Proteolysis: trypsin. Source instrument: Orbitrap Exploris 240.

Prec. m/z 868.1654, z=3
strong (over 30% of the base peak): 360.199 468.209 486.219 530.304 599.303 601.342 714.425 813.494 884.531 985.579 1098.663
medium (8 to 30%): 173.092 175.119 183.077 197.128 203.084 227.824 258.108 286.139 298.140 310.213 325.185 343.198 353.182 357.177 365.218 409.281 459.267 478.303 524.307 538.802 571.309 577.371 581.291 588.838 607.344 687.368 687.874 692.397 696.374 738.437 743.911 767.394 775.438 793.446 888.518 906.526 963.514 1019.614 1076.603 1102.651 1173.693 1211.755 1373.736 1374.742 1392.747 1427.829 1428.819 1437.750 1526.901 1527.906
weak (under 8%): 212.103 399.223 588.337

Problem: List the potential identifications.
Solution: EAGLDLPAPVIVDTLLTAVIAAVGQR
Estimated probability: 0.99

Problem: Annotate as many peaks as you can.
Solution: 985.579: y(10), 714.425: y(7), 813.494: y(8), 601.342: y(6), 884.531: y(9), 530.304: y(5), 1098.663: y(11), 599.303: b(6), 468.209: b(5)-H2O, 486.219: b(5), 360.199: y(3), 459.267: y(4), 478.303: int PAPVI, 963.514: b(10), 767.394: b(8), 286.139: int GLD, 1076.603: b(11), 577.371: int PAPVIV, 581.291: b(6)-H2O, 310.213: int PVI, 365.218: int PAPV, 571.309: a(6), 175.119: y(1), 197.128: int PV, 1374.742: b(14)-H2O iso1, 524.307: int PVIVD, 1427.829: y(14), 353.182: b(4)-H2O, 1211.755: y(12), 357.177: int AGLD, 258.108: b(3), 173.092: a(2), 1527.906: y(15) iso1, 409.281: int PVIV, 183.077: b(2)-H2O, 1526.901: y(15), 1373.736: b(14)-H2O, 399.223: int GLDL

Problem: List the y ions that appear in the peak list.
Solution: y1, y3, y4, y5, y6, y7, y8, y9, y10, y11, y12, y14 and y15.

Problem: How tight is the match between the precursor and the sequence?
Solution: Calc. m/z 868.1653, error +0.1 ppm.

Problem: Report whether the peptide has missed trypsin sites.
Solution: No missed cleavages.